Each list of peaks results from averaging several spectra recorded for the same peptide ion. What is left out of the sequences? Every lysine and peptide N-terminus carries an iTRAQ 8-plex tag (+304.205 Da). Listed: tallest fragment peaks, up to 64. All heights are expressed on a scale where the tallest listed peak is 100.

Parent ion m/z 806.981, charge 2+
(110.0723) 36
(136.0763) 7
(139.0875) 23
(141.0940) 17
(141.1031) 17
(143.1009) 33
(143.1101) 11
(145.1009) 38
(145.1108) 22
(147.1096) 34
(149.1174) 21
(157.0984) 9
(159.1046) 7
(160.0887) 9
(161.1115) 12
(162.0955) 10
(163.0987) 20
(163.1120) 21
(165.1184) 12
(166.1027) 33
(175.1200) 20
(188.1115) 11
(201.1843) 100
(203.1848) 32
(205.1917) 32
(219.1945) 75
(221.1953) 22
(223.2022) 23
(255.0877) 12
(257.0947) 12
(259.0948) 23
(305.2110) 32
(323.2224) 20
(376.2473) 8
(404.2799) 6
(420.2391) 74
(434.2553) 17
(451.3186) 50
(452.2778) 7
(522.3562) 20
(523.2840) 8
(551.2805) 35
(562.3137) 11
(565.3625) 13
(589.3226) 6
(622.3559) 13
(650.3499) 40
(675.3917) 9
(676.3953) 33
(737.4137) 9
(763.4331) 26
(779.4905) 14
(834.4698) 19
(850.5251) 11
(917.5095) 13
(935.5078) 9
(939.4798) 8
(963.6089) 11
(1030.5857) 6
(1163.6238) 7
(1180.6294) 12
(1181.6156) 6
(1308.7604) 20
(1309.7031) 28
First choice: DMVLATLNK
Reliability: very strong, 99%
Monoisotopic mass: 1611.9479 Da; From protein: Probable HTH-type transcriptional regulator LrhA (lrhA, P36771); Protein positions: 200-208; Species: Escherichia coli
Peak labels: [(420.2391, "b1"), (451.3186, "y1"), (650.3499, "b3"), (551.2805, "b2"), (305.2110, "whole tag"), (763.4331, "b4"), (834.4698, "b5"), (779.4905, "y4"), (565.3625, "y2"), (917.5095, "b6-18"), (622.3559, "a3"), (963.6089, "y6"), (850.5251, "y5"), (935.5078, "b6"), (523.2840, "a2"), (1030.5857, "b7-18")]

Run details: The sample analysed here came from Escherichia coli. Fragmentation method: HCD.